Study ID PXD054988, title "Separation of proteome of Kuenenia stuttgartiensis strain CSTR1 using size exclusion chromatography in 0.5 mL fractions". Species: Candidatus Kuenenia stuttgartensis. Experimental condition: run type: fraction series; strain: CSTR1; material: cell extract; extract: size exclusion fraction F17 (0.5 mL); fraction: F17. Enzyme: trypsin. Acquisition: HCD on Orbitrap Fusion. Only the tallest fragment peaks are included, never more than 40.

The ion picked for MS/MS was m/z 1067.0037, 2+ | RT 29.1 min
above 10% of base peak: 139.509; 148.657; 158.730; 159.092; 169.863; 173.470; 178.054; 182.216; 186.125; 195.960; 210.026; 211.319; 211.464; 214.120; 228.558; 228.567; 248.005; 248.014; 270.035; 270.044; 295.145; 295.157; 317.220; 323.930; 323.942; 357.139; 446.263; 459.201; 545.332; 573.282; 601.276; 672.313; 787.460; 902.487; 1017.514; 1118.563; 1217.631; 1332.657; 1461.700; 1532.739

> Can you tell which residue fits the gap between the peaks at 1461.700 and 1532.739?
The distance between the peaks is 71.039, which fits the residue mass of alanine (A), 71.037.

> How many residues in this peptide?
Residue count: 20.

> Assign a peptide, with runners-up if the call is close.
* NVSGGWAEDVTDDELVEGIK (prob. 0.99)

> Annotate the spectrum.
317.220	y3
446.263	y4
545.332	y5
787.460	y7
902.487	y8
1017.514	y9
1118.563	y10
1217.631	y11
1332.657	y12
1461.700	y13
1532.739	y14
214.120	b2
601.276	b6
672.313	b7
186.125	a2
573.282	a6
159.092	immonium W

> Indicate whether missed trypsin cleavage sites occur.
Zero.

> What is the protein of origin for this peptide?
Threonine synthase (thrC, Q1PUL7, Kuenenia stuttgartiensis), residues 323 to 342.

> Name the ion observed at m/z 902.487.
Assignment for m/z 902.487: y8, i.e. the last 8 residues (DELVEGIK), charge 1+.